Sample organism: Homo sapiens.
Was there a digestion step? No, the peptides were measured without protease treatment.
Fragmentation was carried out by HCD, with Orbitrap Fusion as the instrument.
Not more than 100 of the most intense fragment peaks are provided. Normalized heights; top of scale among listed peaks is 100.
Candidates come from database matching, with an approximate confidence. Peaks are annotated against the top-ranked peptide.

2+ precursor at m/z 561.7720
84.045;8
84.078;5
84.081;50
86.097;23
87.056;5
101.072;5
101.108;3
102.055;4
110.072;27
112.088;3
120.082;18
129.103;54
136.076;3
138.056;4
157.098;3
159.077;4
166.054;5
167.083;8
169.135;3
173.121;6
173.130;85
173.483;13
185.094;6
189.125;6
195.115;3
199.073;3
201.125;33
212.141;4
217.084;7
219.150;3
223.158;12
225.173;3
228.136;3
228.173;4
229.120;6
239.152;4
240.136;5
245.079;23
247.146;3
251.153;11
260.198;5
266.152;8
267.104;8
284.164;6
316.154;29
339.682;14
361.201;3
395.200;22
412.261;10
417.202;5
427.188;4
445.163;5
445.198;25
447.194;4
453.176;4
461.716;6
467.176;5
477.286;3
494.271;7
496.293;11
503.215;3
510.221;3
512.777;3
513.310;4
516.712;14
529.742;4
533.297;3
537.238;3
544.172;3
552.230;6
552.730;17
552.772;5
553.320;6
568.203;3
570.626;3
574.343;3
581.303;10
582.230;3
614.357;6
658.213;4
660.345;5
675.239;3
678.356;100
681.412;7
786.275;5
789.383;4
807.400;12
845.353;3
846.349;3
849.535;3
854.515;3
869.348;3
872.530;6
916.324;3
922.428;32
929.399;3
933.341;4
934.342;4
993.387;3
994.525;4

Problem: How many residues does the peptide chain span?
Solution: It has 10 residues.

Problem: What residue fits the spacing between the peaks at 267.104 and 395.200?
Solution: The observed gap, 128.096, agrees with the residue mass of lysine (K), 128.095.

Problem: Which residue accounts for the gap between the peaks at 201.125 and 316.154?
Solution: Spacing 115.029 -> aspartate (D), residue mass 115.027.

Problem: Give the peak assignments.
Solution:
mz,ion
166.054,y1 +M(+15.99)
267.104,y2 +T
395.200,y3 +K
494.271,y4 +V
581.303,y5 +S
678.356,y6 +P
339.682,y6++
807.400,y7 +E
922.428,y8 +D
461.716,y8++
201.125,b2 +SL
316.154,b3 +D
445.198,b4 +E
614.357,y6-CH4SO
660.345,y6-H2O
789.383,y7-H2O
427.188,b4-H2O
173.130,a2
417.202,a4
552.772,parent-H2O++
157.098,int PS-CO
167.083,int PS-H2O
185.094,int PS
217.084,int DE-CO
228.173,int VK
229.120,int LD
245.079,int DE
266.152,int PSV-H2O
284.164,int PSV
412.261,int PSVK
513.310,int PSVKT
84.045,immonium E-H2O
84.081,immonium K-NH3
86.097,immonium L/I
101.108,immonium K
102.055,immonium E

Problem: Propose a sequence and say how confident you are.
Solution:
1. SLDEPSVKTM(+15.99) - 0.99

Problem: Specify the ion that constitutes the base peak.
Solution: That peak, m/z 678.356, is y6: the last 6 residues (PSVKTM), charge 1+.

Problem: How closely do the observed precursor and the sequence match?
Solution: The error is +1.8 ppm, given a calculated m/z of 561.7710.

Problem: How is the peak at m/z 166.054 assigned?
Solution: The m/z 166.054 peak is y1, meaning the last residue (M), charge 1+.

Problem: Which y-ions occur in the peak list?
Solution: y1, y2, y3, y4, y5, y6, y7 and y8.